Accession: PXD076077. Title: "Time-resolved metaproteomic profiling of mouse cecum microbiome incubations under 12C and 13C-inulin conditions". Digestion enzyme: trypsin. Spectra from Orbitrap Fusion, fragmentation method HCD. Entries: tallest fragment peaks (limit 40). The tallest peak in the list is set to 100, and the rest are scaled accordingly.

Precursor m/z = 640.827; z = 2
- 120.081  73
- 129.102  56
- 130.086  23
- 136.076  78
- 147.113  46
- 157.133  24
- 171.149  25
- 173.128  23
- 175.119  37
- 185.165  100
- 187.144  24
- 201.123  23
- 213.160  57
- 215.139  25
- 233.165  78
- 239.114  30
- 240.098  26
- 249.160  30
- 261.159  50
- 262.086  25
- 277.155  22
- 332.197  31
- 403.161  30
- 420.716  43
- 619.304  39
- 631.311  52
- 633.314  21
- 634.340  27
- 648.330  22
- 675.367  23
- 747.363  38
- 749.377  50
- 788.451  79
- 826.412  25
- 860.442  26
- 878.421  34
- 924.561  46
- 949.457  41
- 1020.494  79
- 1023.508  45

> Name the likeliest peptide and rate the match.
LFAAETASDVTR
Estimated probability: 0.99

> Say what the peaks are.
imm(F): 120.081
y1: 175.119
a2: 233.165
b2: 261.159
b3: 332.197
y6: 648.330
y7: 749.377
y8: 878.421
y9: 949.457
y10: 1020.494
Another precursor seems to contribute: QQYLQSIEDR, 2+, precursor 640.32. Ions: y5 619.304, y6 747.363, y7 860.442, y8 1023.508